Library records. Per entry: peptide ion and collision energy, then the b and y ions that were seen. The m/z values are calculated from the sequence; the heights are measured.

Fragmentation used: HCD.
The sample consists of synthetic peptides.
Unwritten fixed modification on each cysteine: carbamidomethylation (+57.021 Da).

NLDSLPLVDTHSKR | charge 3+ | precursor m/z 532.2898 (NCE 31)
175.119  3 = y1
228.134  15 = b2
314.680  2 = y5^2
343.161  3 = b3
390.246  2 = y3
421.728  6 = y7^2
430.193  2 = b4
478.270  4 = y8^2
526.796  100 = y9^2
527.305  51 = y4
583.338  8 = y10^2
626.854  14 = y11^2
628.353  6 = y5
684.367  42 = y12^2
740.910  2 = y13^2
743.379  10 = y6
842.448  8 = y7
955.532  3 = y8
1052.585  15 = y9

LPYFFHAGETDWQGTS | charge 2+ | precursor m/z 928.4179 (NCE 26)
106.050  4 = y1
207.098  15 = y2
211.144  18 = b2
264.119  7 = y3
374.207  9 = b3
392.178  30 = y4
521.276  8 = b4
578.257  10 = y5
639.793  29 = b11^2
668.344  8 = b5
693.284  3 = y6
732.833  29 = b12^2
794.332  5 = y7
796.862  100 = b13^2
805.403  16 = b6
825.373  45 = b14^2
871.876  27 = y15^2
875.897  32 = b15^2
933.462  7 = b8
1062.504  24 = b9
1163.552  10 = b10
1188.492  6 = y11
1278.579  52 = b11
1335.560  7 = y12
1464.658  38 = b12
1482.628  5 = y13
1592.717  18 = b13
1645.692  4 = y14

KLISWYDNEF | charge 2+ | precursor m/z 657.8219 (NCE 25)
166.086  100 = y1
242.186  7 = b2
295.129  6 = y2
355.270  47 = b3
409.172  5 = y3
442.302  10 = b4
510.761  4 = b8^2
524.199  7 = y4
575.282  23 = b9^2
628.382  37 = b5
687.262  9 = y5
791.445  25 = b6
873.341  4 = y6
906.472  27 = b7
960.373  6 = y7
1020.515  41 = b8
1149.557  68 = b9

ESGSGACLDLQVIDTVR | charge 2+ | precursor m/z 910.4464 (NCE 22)
175.119  29 = y1
217.082  1 = b2
274.103  2 = b3
274.187  12 = y2
361.135  8 = b4
375.235  30 = y3
418.157  7 = b5
489.194  31 = b6
490.262  100 = y4
603.346  85 = y5
649.225  18 = b7
666.353  12 = y11^2
701.872  5 = y12^2
702.414  75 = y6
730.382  9 = y13^2
762.309  24 = b8
773.898  16 = y14^2
802.409  50 = y15^2
830.473  68 = y7
845.925  10 = y16^2
877.336  24 = b9
943.557  48 = y8
990.420  19 = b10
1058.584  96 = y9
1118.478  17 = b11
1171.668  53 = y10
1217.547  19 = b12
1330.631  19 = b13
1331.699  77 = y11
1402.736  14 = y12
1445.658  8 = b14
1459.757  17 = y13
1645.774  4 = b16

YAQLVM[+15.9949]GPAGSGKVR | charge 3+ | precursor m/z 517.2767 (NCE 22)
235.108  32 = b2
302.182  1 = y6^2
363.166  26 = b3
386.227  4 = y8^2
414.738  19 = y9^2
459.304  1 = y4
476.250  11 = b4
488.256  46 = y10^2
537.790  66 = y11^2
575.319  7 = b5
594.332  86 = y12^2
603.357  3 = y6
658.361  100 = y13^2
674.394  2 = y7
693.880  35 = y14^2
722.354  3 = b6
771.447  2 = y8
779.376  2 = b7
828.469  4 = y9
975.504  2 = y10

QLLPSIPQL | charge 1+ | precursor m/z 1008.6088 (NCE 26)
242.150  14 = b2
260.160  1 = y2
355.234  43 = b3
357.213  100 = y3
452.287  3 = b4
470.297  7 = y4
539.319  29 = b5
652.403  72 = b6
654.382  75 = y6
749.456  2 = b7
767.466  15 = y7
877.514  3 = b8

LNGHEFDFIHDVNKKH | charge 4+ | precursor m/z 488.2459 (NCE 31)
156.077  100 = y1
228.134  7 = b2
284.172  6 = y2
293.159  2 = y7^3
313.193  4 = y5^2
370.706  4 = y6^2
379.877  1 = y9^3
407.180  1 = b7^2
412.267  2 = y3
422.215  2 = b4
439.236  29 = y7^2
495.778  6 = y8^2
526.310  4 = y4
551.257  2 = b5
555.943  19 = y13^3
556.271  19 = b14^3
569.312  9 = y9^2
574.950  20 = y14^3
612.964  39 = y15^3
625.378  6 = y5
626.825  5 = y10^2
663.299  1 = b11^2
740.405  10 = y6
764.881  9 = y12^2
769.855  1 = b13^2
813.353  3 = b7
833.410  4 = y13^2
833.902  3 = b14^2
877.464  5 = y7
960.421  5 = b8